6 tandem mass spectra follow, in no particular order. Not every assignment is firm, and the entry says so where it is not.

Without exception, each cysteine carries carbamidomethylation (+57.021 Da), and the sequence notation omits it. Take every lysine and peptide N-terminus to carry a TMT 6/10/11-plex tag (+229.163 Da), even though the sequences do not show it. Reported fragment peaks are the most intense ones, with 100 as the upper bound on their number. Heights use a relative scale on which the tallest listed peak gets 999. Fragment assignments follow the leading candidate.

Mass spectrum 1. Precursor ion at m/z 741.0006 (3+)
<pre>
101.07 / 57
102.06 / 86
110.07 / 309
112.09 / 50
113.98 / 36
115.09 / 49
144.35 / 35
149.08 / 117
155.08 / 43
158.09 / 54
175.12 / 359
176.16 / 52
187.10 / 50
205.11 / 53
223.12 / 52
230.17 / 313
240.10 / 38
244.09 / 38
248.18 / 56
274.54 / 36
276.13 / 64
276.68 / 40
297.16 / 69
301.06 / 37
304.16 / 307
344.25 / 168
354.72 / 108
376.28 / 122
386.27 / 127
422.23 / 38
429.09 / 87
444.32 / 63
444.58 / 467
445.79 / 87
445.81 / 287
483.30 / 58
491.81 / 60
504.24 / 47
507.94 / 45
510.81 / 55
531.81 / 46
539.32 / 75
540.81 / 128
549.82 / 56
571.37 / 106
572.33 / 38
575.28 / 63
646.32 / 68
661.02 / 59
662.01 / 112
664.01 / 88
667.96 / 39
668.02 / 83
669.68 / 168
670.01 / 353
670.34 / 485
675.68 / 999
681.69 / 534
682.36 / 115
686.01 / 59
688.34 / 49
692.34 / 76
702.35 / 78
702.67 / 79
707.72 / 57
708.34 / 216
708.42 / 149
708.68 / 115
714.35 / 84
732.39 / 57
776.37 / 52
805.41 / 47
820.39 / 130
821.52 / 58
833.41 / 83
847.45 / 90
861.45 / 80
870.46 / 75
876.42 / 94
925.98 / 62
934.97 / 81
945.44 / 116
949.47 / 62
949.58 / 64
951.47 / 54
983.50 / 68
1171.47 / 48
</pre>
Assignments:
| m/z | ion |
|---|---|
| 175.12 | y_1 |
| 304.16 | y_2 |
| 504.24 | y_4 |
| 575.28 | y_5 |
| 646.32 | y_6 |
| 876.42 | y_8 |
| 386.27 | b_1 |
| 158.09 | y_1-17 |
| 945.44 | y_9-98 |
| 276.68 | b_3-98(2+) |
| 833.41 | b_5-17 |
| 483.30 | b_7-98(2+) |
| 540.81 | b_8-98(2+) |
| 708.34 | parent-98(3+) |
| 102.06 | imm E |
| 112.09 | imm R-17 |
| 230.17 | whole tag |
Call: RPS(+79.97)LSRGDS(+79.97)TEAAAEER
Confidence: 80%
Lower-ranked matches: RPSLS(+79.97)RGDS(+79.97)TEAAAEER - 10%; RPS(+79.97)LSRGDST(+79.97)EAAAEER - 5%
The peaks do not settle the modification site.

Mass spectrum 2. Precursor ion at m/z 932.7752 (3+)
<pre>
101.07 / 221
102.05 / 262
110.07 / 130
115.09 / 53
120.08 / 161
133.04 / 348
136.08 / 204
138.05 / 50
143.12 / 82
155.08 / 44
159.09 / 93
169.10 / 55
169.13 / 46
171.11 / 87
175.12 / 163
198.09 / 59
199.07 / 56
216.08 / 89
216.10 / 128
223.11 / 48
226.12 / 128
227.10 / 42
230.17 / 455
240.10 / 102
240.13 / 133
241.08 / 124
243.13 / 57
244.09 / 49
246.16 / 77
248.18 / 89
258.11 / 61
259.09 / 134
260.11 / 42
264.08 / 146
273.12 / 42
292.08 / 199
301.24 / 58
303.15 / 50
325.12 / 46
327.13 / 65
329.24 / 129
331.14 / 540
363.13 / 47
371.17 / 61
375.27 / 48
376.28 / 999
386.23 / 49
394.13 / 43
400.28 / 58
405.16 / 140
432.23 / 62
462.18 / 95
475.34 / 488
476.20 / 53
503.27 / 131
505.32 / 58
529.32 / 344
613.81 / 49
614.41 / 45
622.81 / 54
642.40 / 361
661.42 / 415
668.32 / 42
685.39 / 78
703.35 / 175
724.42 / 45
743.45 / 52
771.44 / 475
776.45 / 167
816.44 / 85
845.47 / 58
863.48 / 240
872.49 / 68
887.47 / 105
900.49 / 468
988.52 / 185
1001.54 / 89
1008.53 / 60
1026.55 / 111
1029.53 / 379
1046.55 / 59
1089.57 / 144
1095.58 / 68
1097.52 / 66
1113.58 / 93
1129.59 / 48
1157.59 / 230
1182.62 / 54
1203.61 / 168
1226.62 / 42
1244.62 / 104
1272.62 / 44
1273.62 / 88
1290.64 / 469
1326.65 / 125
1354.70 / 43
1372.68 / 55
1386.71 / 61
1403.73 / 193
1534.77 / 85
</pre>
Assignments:
| m/z | ion |
|---|---|
| 376.28 | y_1 |
| 475.34 | y_2 |
| 661.42 | y_3 |
| 776.45 | y_4 |
| 863.48 | y_5 |
| 1026.55 | y_6 |
| 1113.58 | y_7 |
| 329.24 | b_1 |
| 400.28 | b_2 |
| 529.32 | b_3 |
| 642.40 | b_4 |
| 771.44 | b_5 |
| 900.49 | b_6 |
| 1029.53 | b_7 |
| 1157.59 | b_8 |
| 1244.62 | b_9 |
| 1372.68 | b_10 |
| 845.47 | y_5-18 |
| 1008.53 | y_6-18 |
| 1095.58 | y_7-18 |
| 1326.65 | y_10-98 |
| 301.24 | a_1 |
| 614.41 | a_4 |
| 743.45 | a_5 |
| 872.49 | a_6 |
| 1001.54 | a_7 |
| 1129.59 | a_8 |
| 198.09 | internal QS-18 |
| 216.10 | internal QS |
| 240.10 | internal EQ-18 |
| 241.08 | internal EE-18 |
| 243.13 | internal EL |
| 258.11 | internal EQ |
| 259.09 | internal EE |
| 273.12 | internal SQG |
| 101.07 | imm Q |
| 102.05 | imm E |
| 136.08 | imm Y |
| 159.09 | imm W |
| 230.17 | whole tag |
Call: VAELEEEQSQGSS(+79.97)SYSDWVK
Confidence: 55%
Lower-ranked matches: VAELEEEQSQGS(+79.97)SSYSDWVK - 30%; VAELEEEQSQGSSS(+79.97)YSDWVK - 10%
The peaks do not settle the modification site.

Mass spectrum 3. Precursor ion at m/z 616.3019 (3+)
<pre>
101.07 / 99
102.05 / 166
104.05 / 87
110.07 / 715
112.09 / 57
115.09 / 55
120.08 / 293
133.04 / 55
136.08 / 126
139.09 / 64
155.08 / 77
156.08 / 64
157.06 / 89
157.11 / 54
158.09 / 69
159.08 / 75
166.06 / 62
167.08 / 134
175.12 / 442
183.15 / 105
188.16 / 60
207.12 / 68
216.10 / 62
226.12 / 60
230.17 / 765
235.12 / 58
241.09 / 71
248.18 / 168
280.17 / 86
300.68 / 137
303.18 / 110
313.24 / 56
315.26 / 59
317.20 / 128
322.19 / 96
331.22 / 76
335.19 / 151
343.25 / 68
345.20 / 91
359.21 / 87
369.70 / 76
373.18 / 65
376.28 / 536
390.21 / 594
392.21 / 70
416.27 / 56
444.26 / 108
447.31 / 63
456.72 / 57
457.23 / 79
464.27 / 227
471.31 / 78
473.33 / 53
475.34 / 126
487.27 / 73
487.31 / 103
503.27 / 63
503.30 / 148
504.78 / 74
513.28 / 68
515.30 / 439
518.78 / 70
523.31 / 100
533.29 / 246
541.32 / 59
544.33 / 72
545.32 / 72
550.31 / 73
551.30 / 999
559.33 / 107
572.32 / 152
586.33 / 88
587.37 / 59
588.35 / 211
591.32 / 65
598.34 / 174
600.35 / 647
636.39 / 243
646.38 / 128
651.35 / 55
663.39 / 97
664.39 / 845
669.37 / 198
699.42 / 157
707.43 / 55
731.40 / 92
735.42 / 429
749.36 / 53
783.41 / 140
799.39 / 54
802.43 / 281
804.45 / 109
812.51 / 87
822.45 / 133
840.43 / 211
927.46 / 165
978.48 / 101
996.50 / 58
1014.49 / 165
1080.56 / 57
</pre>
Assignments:
| m/z | ion |
|---|---|
| 175.12 | y_1 |
| 303.18 | y_2 |
| 390.21 | y_3 |
| 503.30 | y_4 |
| 600.35 | y_5 |
| 300.68 | y_5(2+) |
| 317.20 | b_1 |
| 464.27 | b_2 |
| 551.30 | b_3 |
| 664.39 | b_4 |
| 735.42 | b_5 |
| 822.45 | b_6 |
| 1080.56 | b_9 |
| 157.11 | y_1-18 |
| 158.09 | y_1-17 |
| 373.18 | y_3-17 |
| 669.37 | y_6-98 |
| 335.19 | y_6-98(2+) |
| 783.41 | y_7-98 |
| 392.21 | y_7-98(2+) |
| 840.43 | y_8-98 |
| 927.46 | y_9-98 |
| 1014.49 | y_10-98 |
| 533.29 | b_3-18 |
| 646.38 | b_4-18 |
| 804.45 | b_6-18 |
| 523.31 | a_3 |
| 636.39 | a_4 |
| 707.43 | a_5 |
| 159.08 | internal AS |
| 216.10 | internal SQ |
| 101.07 | imm Q |
| 112.09 | imm R-17 |
| 120.08 | imm F |
| 230.17 | whole tag |
Call: SFSLASSGNS(+79.97)PISQR
Confidence: 99%

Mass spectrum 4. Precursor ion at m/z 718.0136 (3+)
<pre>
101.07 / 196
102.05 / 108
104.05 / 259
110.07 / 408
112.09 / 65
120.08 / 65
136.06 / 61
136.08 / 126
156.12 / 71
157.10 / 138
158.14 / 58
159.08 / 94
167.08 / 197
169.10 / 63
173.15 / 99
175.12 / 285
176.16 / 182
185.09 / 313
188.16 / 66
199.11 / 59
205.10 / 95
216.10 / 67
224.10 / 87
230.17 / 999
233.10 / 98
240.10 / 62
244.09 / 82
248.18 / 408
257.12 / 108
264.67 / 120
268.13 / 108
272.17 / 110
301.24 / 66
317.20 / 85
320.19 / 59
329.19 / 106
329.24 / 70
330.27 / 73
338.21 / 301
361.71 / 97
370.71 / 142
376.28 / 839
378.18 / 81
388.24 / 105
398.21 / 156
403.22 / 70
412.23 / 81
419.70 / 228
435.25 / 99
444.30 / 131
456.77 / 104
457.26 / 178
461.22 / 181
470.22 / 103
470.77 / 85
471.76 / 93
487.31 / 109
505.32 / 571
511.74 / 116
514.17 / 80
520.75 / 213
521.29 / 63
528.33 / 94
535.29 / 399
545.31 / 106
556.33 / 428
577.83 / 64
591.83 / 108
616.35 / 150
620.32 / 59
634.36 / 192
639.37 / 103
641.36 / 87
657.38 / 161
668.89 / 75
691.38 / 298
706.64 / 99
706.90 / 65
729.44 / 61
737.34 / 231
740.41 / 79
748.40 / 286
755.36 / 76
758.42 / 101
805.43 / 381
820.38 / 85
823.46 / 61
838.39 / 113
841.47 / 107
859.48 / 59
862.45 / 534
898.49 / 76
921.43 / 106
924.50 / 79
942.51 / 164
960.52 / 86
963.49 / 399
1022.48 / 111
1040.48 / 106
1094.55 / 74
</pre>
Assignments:
| m/z | ion |
|---|---|
| 376.28 | y_1 |
| 505.32 | y_2 |
| 634.36 | y_3 |
| 691.38 | y_4 |
| 748.40 | y_5 |
| 805.43 | y_6 |
| 862.45 | y_7 |
| 963.49 | y_8 |
| 317.20 | b_1 |
| 388.24 | b_2 |
| 755.36 | b_5 |
| 487.31 | y_2-18 |
| 616.35 | y_3-18 |
| 457.26 | b_3-98 |
| 556.33 | b_4-98 |
| 657.38 | b_5-98 |
| 737.34 | b_5-18 |
| 758.42 | b_6-98 |
| 838.39 | b_6-18 |
| 859.48 | b_7-98 |
| 960.52 | b_8-98 |
| 1040.48 | b_8-18 |
| 216.10 | internal TGG |
| 244.09 | internal GGE |
| 102.05 | imm E |
| 104.05 | imm M |
| 230.17 | whole tag |
Call: SAS(+79.97)VTTTTMTGGGGEEK
Confidence: 99%

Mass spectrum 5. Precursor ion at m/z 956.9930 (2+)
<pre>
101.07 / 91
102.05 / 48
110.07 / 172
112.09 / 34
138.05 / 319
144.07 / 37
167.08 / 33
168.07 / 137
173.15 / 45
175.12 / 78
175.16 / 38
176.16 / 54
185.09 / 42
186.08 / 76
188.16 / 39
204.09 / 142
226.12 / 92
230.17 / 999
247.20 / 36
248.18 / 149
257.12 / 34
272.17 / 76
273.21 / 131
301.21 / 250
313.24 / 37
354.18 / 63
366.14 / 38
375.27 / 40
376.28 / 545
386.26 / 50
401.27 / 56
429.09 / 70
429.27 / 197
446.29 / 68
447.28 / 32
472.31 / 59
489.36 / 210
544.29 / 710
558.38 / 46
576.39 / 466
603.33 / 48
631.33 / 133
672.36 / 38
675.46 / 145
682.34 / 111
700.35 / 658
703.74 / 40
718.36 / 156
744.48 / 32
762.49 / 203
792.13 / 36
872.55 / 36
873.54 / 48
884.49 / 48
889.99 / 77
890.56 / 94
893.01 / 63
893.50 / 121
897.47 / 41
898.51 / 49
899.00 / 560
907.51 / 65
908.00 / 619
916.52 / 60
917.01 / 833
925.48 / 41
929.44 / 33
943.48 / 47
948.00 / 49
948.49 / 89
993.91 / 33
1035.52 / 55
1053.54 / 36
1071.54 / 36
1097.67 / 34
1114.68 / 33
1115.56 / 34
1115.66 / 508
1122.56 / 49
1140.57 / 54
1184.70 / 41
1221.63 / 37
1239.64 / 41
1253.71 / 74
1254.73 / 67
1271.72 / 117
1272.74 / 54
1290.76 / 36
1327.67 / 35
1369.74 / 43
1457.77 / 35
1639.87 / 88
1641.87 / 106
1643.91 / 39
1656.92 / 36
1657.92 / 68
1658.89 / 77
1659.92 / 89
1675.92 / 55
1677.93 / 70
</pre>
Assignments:
| m/z | ion |
|---|---|
| 376.28 | y_1 |
| 489.36 | y_2 |
| 576.39 | y_3 |
| 675.46 | y_4 |
| 762.49 | y_5 |
| 890.56 | y_6 |
| 1115.66 | y_8 |
| 301.21 | b_1 |
| 429.27 | b_2 |
| 544.29 | b_3 |
| 631.33 | b_4 |
| 558.38 | y_3-18 |
| 744.48 | y_5-18 |
| 1271.72 | y_10-98 |
| 700.35 | b_5-98 |
| 273.21 | a_1 |
| 401.27 | a_2 |
| 603.33 | a_4 |
| 908.00 | parent-98(2+) |
| 226.12 | internal PQ |
| 257.12 | internal QQ |
| 354.18 | internal PQQ |
| 101.07 | imm Q |
| 230.17 | whole tag |
Call: AQDSS(+79.97)PQQSVSLK
Confidence: 99%

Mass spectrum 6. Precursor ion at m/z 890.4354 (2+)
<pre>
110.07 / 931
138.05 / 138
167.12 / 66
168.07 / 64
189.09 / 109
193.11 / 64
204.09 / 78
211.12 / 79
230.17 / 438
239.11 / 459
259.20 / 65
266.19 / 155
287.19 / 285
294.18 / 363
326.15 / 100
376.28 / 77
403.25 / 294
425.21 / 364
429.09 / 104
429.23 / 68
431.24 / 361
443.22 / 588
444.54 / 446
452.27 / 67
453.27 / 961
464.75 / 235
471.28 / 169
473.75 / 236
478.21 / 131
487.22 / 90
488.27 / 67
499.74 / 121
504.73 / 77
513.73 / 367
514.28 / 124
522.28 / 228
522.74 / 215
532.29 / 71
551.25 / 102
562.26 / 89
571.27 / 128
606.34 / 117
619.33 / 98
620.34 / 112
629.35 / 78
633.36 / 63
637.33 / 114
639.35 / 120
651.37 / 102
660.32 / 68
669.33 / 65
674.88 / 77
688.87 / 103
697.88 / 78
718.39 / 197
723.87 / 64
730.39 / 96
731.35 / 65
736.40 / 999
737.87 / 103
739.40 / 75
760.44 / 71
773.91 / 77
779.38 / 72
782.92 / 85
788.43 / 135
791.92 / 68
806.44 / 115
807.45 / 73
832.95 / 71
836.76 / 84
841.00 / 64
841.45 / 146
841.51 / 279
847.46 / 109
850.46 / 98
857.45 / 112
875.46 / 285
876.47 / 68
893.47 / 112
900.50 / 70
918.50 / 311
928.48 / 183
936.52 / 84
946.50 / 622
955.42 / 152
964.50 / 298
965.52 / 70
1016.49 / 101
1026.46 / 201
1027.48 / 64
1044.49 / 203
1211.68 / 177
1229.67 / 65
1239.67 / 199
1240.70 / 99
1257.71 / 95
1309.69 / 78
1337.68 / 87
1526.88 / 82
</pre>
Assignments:
| m/z | ion |
|---|---|
| 443.22 | y_4 |
| 639.35 | y_6 |
| 736.40 | y_7 |
| 287.19 | b_1 |
| 471.28 | b_3 |
| 806.44 | b_6 |
| 487.22 | b_7(2+) |
| 1044.49 | b_8 |
| 522.74 | b_8(2+) |
| 571.27 | b_9(2+) |
| 669.33 | b_11(2+) |
| 737.87 | b_12(2+) |
| 425.21 | y_4-18 |
| 718.39 | y_7-18 |
| 876.47 | y_9-98 |
| 453.27 | b_3-18 |
| 651.37 | b_5-18 |
| 788.43 | b_6-18 |
| 875.46 | b_7-98 |
| 955.42 | b_7-18 |
| 478.21 | b_7-18(2+) |
| 946.50 | b_8-98 |
| 1026.46 | b_8-18 |
| 473.75 | b_8-98(2+) |
| 513.73 | b_8-18(2+) |
| 522.28 | b_9-98(2+) |
| 562.26 | b_9-18(2+) |
| 1239.67 | b_11-98 |
| 620.34 | b_11-98(2+) |
| 660.32 | b_11-18(2+) |
| 688.87 | b_12-98(2+) |
| 739.40 | b_13-98(2+) |
| 779.38 | b_13-18(2+) |
| 782.92 | b_14-98(2+) |
| 259.20 | a_1 |
| 841.45 | parent-98(2+) |
| 189.09 | internal TS |
| 211.12 | internal TH-28 |
| 239.11 | internal TH |
| 294.18 | internal PPV |
| 326.15 | internal HTS |
| 431.24 | internal PPVH |
| 532.29 | internal PPVHT |
| 619.33 | internal PPVHTS |
| 110.07 | imm H |
| 230.17 | whole tag |
Call: GPSPTHS(+79.97)APPVHTSV
Confidence: 60%
Lower-ranked matches: GPS(+79.97)PTHSAPPVHTSV - 25%; GPSPT(+79.97)HSAPPVHTSV - 15%
The peaks do not settle the modification site.

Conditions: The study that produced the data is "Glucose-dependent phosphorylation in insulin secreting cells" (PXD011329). Species of origin: Rattus norvegicus. The digest was prepared with trypsin. The instrument used was LTQ Orbitrap Elite.